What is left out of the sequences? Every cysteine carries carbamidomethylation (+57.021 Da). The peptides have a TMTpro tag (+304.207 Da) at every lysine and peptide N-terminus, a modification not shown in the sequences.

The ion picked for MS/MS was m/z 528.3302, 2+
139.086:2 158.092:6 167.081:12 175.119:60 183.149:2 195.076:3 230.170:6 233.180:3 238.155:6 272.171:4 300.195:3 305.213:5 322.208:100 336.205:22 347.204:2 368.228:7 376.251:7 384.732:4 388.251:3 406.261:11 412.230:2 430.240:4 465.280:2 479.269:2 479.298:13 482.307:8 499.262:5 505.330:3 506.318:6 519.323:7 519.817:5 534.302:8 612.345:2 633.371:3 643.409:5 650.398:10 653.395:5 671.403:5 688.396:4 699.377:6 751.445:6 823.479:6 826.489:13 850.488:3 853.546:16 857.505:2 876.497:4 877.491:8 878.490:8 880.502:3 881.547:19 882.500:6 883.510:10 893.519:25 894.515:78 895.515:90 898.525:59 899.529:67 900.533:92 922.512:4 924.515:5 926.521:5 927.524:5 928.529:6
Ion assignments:
| m/z | ion |
|---|---|
| 175.12 | y1 +R |
| 482.31 | y4 +PPI |
| 650.40 | y6 +VS[Dehydrated] |
| 406.26 | b1 +T |
| 505.33 | b2 +V |
| 671.40 | b4 +S[Dehydrated]P |
| 881.55 | b6 +PI |
| 158.09 | y1-NH3 |
| 368.23 | y3-NH3 |
| 465.28 | y4-NH3 |
| 534.30 | y5-NH3 |
| 633.37 | y6-NH3 |
| 653.40 | b4-H2O |
| 643.41 | a4 |
| 853.55 | a6 |
| 519.32 | precursor-H2O(2+) |
| 519.82 | precursor-NH3(2+) |
| 305.21 | cleaved tag |
Sequences that fit:
1) TVS[Dehydrated]PPIR	90%
Matched intensity: 20%; Precursor neutral mass: 1054.646 Da

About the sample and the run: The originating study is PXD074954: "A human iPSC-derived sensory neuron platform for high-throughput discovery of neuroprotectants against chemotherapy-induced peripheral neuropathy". The sample was obtained from Homo sapiens. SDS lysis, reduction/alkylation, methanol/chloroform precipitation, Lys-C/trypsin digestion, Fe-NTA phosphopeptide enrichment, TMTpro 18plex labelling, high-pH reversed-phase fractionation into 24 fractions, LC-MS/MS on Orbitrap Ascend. The sample: run type: fraction series; extract: Fe-NTA phosphopeptide enrichment; fraction: 4. Digested with trypsin. The spectra come from Orbitrap Ascend, and fragmentation was by HCD.